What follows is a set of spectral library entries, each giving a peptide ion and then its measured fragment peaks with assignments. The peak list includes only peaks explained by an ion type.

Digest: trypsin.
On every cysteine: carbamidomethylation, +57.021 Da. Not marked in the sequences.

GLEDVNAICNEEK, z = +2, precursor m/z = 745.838
1076.484 | 9 y9+,
977.431 | 62 y8+,
863.390 | 45 y7+,
812.408 | 4 b8+,
792.345 | 41 y6+,
774.329 | 5 y6-H2O+,
737.325 | 18 precursor-NH3++,
736.838 | 12 precursor-H2O++,
699.321 | 15 b7+,
679.268 | 100 y5+,
628.285 | 7 b6+,
611.255 | 9 b6-NH3+,
600.291 | 5 a6+,
519.235 | 29 y4+,
514.243 | 39 b5+,
486.250 | 32 a5+,
415.176 | 63 b4+,
405.188 | 14 y3+,
358.159 | 10 internal-LED
Probability correct: 99%

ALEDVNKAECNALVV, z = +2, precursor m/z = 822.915
1527.742 | 40 b14+,
1509.725 | 11 b14-H2O+,
1499.747 | 7 a14+,
1428.670 | 80 b13+,
1411.644 | 13 b13-NH3+,
1400.679 | 16 a13+,
1244.551 | 34 b11+,
1117.568 | 3 y10+,
970.467 | 3 b9+,
841.438 | 4 b8+,
770.405 | 3 b7+,
658.295 | 100 b12++,
649.284 | 11 b12-H2O++,
642.307 | 3 b6+,
624.307 | 2 b6-H2O+,
614.262 | 6 b11-NH3++,
528.262 | 13 b5+,
457.241 | 5 internal-DVNK,
429.190 | 3 b4+,
217.155 | 3 y2+
Probability correct: 99%

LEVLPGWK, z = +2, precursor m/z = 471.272
828.458 | 25 y7+,
811.436 | 1 y7-NH3+,
810.446 | 2 y7-H2O+,
699.413 | 72 y6+,
600.347 | 15 y5+,
487.260 | 100 y4+,
469.247 | 2 y4-H2O+,
455.281 | 2 b4+,
454.238 | 2 internal-LPGW,
390.208 | 9 y3+,
342.195 | 15 b3+,
341.154 | 1 internal-PGW,
333.186 | 3 y2+,
243.127 | 7 b2+
Probability correct: 99%